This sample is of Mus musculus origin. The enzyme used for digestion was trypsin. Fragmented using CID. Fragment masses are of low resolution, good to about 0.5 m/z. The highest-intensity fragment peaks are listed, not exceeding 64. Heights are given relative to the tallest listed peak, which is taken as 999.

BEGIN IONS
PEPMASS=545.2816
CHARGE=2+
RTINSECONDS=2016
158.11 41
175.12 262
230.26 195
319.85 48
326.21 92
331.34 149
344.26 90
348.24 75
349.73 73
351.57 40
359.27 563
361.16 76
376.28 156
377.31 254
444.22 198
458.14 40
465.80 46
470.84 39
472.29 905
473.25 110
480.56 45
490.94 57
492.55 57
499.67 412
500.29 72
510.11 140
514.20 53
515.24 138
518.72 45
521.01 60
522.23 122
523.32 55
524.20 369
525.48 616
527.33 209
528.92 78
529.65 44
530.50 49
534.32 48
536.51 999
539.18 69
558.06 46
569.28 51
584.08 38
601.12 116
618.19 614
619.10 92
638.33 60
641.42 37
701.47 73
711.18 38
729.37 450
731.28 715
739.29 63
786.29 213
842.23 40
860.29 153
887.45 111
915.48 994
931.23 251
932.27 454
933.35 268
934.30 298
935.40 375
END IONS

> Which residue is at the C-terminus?
R, arginine.

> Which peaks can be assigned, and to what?
158.11 [y1-NH3+]; 175.12 [y1+]; 331.34 [a1+]; 344.26 [y3-NH3+]; 359.27 [b1+]; 361.16 [y3+]; 444.22 [a2+]; 472.29 [b2+]; 473.25 [b2+ 13C]; 536.51 [precursor-H2O++]; 569.28 [b3+]; 618.19 [y5+]; 619.10 [y5+ 13C]; 701.47 [a4+]; 729.37 [b4+]; 731.28 [y6+]; 786.29 [b5+]; 887.45 [a6+]; 915.48 [b6+]

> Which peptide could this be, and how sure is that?
- (+229.16)-ELPC(+57.02)GER (98%)